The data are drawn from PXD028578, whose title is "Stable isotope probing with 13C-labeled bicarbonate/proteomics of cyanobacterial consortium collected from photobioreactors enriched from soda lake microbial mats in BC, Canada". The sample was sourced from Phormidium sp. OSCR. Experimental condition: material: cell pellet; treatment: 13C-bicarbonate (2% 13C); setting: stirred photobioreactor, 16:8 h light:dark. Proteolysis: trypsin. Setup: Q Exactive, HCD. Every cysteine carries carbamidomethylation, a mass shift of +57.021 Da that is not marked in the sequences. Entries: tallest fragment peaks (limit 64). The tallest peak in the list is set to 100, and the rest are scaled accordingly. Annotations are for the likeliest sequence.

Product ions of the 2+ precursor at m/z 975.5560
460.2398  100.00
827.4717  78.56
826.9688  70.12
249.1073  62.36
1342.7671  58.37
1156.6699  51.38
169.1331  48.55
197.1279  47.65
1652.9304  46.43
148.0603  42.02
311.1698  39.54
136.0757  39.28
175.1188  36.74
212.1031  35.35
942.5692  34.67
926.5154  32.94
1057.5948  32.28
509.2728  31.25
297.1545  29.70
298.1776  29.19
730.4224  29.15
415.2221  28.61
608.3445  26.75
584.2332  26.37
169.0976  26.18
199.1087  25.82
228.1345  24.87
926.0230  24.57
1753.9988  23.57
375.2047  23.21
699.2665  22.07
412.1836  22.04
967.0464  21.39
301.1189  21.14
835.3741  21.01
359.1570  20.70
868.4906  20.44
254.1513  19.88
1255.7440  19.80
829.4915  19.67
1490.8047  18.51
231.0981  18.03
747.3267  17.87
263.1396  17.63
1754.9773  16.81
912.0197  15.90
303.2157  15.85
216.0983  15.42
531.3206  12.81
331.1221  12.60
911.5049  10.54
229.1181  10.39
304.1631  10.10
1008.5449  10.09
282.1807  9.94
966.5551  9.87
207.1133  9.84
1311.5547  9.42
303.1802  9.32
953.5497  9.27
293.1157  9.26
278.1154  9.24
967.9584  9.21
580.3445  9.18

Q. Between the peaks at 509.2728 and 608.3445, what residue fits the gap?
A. Here the gap is 99.0717, a match for valine (V) with its residue mass of 99.0684.

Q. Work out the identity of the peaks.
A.
- 303.2157: y2
- 531.3206: y4
- 730.4224: y6
- 829.4915: y7
- 942.5692: y8
- 1057.5948: y9
- 1156.6699: y10
- 1255.7440: y11
- 1342.7671: y12
- 1652.9304: y15
- 826.9688: y15(2+)
- 1753.9988: y16
- 926.0230: y17(2+)
- 197.1279: b2
- 298.1776: b3
- 509.2728: b5
- 608.3445: b6
- 1008.5449: b10
- 415.2221: y3-NH3
- 868.4906: y16-H2O(2+)
- 169.1331: a2
- 580.3445: a6
- 966.5551: precursor-H2O(2+)
- 967.0464: precursor-NH3(2+)
- 199.1087: internal PT
- 212.1031: internal PN
- 228.1345: internal QV
- 229.1181: internal DL
- 311.1698: internal PNV
- 827.4717: y15(2+) isotope

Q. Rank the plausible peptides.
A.
#1 VPTPNVSVVDLVAQVERK | 0.99

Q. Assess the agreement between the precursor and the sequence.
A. Theoretical m/z 975.5546; mass error +1.5 ppm.